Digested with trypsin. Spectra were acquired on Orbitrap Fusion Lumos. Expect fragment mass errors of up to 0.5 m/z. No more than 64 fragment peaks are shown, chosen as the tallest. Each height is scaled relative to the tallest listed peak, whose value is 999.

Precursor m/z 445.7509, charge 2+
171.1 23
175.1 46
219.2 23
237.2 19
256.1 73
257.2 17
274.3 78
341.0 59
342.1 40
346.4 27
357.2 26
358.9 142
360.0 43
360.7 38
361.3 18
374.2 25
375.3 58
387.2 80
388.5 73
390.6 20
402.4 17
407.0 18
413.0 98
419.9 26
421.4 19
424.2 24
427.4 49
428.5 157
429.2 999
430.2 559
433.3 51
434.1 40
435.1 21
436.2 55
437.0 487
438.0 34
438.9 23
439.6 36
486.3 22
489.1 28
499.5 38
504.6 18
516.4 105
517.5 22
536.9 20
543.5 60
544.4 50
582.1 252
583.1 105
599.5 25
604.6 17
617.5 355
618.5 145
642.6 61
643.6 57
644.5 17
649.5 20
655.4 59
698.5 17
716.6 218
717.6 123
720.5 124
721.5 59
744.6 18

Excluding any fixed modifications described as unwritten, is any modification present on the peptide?
No.

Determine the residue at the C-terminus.
Arginine, written R.

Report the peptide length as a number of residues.
Peptide length = 8 residues.

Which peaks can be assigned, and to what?
516.4 y4, 617.5 y5, 716.6 y6, 358.9 y6++, 375.3 b4, 499.5 y4-NH3, 486.3 b5-H2O, 437.0 precursor-H2O++, 517.5 y4 M+1, 618.5 y5 M+1, 717.6 y6 M+1

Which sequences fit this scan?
{"SSVTELVR": "near certain, 99%"}

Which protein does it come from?
Flavodoxin-like domain-containing protein (SELMODRAFT_143660, D8R4M7), residues 360 to 367 (not unique: other genes encoding it, 1).

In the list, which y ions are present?
y4, y5 and y6.

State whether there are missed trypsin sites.
Missed cleavages: none.